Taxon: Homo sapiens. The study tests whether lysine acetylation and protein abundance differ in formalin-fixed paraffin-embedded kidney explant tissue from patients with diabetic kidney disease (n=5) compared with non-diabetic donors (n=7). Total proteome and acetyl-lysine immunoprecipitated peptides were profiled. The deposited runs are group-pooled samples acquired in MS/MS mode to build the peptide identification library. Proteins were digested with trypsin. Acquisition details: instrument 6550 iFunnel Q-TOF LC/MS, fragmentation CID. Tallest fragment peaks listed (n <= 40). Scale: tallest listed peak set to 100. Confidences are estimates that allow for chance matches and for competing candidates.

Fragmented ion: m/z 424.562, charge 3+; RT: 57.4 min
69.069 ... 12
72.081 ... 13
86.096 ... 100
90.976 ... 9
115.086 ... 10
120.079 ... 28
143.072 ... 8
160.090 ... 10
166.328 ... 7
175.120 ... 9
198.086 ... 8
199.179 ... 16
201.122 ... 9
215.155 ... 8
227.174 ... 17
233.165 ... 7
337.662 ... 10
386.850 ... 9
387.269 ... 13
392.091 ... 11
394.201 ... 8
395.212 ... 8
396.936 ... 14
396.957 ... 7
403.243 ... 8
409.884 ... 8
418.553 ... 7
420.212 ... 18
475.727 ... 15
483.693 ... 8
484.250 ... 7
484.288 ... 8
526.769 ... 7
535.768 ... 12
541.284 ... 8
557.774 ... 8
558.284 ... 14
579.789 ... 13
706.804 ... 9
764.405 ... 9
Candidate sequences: none found
Precursor neutral mass: 1270.664 Da